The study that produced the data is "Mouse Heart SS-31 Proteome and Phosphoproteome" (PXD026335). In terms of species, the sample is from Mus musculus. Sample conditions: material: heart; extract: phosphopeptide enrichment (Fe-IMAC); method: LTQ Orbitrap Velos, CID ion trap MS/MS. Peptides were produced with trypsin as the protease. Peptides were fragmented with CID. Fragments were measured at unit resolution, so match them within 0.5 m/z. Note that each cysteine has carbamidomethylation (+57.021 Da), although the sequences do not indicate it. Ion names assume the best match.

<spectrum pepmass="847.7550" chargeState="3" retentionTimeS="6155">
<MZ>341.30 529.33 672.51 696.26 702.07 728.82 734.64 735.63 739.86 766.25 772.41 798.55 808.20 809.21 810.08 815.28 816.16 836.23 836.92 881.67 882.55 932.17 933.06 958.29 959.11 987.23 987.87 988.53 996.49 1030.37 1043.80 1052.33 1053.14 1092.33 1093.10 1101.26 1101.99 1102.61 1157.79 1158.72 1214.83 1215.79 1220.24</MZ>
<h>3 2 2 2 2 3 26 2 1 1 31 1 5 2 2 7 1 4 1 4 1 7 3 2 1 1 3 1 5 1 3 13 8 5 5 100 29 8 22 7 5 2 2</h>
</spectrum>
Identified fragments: 341.30 [b3] | 529.33 [y4] | 728.82 [y11++] | 734.64 [y18+++] | 772.41 [y19+++] | 815.28 [parent-H3PO4+++] | 881.67 [y14++] | 932.17 [y15++] | 1052.33 [y18-H3PO4++ or y17++] | 1101.26 [y18++] | 1157.79 [y19++] | 1214.83 [y20++]
First choice: INLPIQTFSALNFRETS(+79.97)PEQR (confidence 95%)
Modified residues: phosphorylation on S17
Chemical formula: C109H174N31O37P
Explained intensity: 66%
Bond coverage: 7 of 20
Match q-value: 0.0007
Protein's organism: Mus musculus
Order not shown by the fragments: P4-Q6, F8-A10, L11-S17, P18-R21